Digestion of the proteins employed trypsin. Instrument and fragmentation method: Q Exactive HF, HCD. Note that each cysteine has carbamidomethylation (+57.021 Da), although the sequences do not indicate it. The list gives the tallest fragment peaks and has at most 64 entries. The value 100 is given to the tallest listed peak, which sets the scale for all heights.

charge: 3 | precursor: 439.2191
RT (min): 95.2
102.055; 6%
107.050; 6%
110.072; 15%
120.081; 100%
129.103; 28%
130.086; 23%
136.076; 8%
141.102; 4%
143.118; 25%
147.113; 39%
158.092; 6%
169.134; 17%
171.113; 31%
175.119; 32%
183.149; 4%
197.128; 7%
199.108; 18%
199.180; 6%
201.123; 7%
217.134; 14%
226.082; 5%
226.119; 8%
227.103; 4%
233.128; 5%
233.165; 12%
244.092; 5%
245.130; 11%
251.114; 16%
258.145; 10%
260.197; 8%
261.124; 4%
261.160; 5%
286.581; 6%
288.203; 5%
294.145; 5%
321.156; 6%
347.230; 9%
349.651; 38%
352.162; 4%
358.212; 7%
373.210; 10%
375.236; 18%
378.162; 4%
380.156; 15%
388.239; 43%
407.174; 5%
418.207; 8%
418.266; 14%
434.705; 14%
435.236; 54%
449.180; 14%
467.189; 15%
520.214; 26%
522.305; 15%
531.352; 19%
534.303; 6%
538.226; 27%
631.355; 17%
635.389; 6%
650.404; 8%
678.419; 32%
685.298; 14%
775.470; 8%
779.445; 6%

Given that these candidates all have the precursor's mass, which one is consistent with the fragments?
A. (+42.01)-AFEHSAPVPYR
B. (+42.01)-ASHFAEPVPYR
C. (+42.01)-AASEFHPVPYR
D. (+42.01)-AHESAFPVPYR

D, i.e. (+42.01)-AHESAFPVPYR. Totals of matched b and y ions: 6 for A, 5 for B, 5 for C and 9 for D.

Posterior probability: 0.99
Explained peaks:
102.055 immonium E
110.072 immonium H
120.081 immonium F
136.076 immonium Y
158.092 y1-NH3
175.119 y1
251.114 b2
321.156 y2-NH3
352.162 a3
380.156 b3
418.207 y3-NH3
435.236 y3
449.180 b4-H2O
467.189 b4
520.214 b5-H2O
534.303 y4
538.226 b5
631.355 y5
685.298 b6
Probable second peptide in the scan: TPFLASLK (2+, m/z 438.76): y1 147.113, b2 199.108, y2 260.197, y3 347.230, y4 418.266, y5 531.352, y6 678.419, y7 775.470